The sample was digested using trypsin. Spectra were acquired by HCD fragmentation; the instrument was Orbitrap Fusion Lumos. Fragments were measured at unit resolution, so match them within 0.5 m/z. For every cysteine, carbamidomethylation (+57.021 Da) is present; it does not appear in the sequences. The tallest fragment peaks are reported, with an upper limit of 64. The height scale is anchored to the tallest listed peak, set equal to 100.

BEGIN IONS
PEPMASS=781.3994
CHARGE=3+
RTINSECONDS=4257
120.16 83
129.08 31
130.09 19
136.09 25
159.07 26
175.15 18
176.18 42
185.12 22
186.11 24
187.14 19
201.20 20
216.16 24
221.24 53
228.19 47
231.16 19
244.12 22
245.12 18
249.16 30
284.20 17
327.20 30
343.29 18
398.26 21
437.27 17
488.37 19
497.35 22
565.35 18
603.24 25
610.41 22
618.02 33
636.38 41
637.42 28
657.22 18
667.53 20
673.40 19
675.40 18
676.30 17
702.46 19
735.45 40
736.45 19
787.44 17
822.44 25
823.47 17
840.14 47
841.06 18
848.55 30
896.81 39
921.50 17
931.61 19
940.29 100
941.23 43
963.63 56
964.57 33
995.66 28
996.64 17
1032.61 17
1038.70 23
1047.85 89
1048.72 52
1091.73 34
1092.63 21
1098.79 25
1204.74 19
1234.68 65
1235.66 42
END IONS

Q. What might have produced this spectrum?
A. FTSQSLTEDELKDLVAQYVR 99%

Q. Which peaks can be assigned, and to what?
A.
175.15  y1
437.27  y3
565.35  y4
636.38  y5
735.45  y6
848.55  y7
963.63  y8
1091.73  y9
1204.74  y10
603.24  y10^2+
667.53  y11^2+
840.14  y14^2+
896.81  y15^2+
940.29  y16^2+
1047.85  y18^2+
249.16  b2
1038.70  y18-H2O^2+
231.16  b2-H2O
221.24  a2
120.16  Imm-F
136.09  Imm-Y
736.45  y6 isotope
964.57  y8 isotope
1092.63  y9 isotope

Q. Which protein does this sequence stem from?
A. carbonyl reductase (NADPH) (A0A913Y6R0), residues 155 to 174.

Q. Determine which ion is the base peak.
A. That's y16^2+ at m/z 940.29, in other words the last 16 residues (SLTEDELKDLVAQYVR), charge 2+.